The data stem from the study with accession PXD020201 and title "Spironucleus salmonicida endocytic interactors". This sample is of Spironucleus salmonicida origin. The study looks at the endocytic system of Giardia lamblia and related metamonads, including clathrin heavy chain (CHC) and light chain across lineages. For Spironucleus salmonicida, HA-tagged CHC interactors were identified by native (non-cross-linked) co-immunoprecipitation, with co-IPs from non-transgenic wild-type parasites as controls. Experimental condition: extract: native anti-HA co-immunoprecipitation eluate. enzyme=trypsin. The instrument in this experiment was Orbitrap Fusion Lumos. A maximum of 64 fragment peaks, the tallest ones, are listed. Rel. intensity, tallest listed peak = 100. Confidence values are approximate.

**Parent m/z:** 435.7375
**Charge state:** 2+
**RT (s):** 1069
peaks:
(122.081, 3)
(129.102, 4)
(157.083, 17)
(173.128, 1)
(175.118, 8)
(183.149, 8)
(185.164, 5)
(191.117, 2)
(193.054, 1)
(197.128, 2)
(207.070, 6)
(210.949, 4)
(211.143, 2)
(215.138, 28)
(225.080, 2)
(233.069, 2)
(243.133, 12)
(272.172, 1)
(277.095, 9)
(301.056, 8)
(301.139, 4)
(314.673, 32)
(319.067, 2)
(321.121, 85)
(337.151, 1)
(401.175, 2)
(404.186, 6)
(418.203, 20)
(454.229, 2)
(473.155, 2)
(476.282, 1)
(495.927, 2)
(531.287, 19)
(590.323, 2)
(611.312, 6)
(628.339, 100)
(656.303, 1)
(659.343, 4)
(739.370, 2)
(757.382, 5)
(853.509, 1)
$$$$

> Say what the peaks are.
| m/z | ion |
|---|---|
| 175.118 | y1 |
| 418.203 | y3 |
| 531.287 | y4 |
| 628.339 | y5 |
| 314.673 | y5(2+) |
| 757.382 | y6 |
| 243.133 | b2 |
| 401.175 | y3-NH3 |
| 611.312 | y5-NH3 |
| 739.370 | y6-H2O |
| 215.138 | a2 |
| 183.149 | PL-CO internal |
| 211.143 | PL internal |
| 454.229 | EPLN internal |

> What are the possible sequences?
* IEPLNER [0.99]

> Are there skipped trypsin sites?
There are none.

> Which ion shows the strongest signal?
The peak at m/z 628.339 is assigned to y5, which represents the last 5 residues (PLNER), charge 1+.

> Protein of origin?
Uncharacterized protein (SS50377_18520, V6LDA8), residues 272 to 278.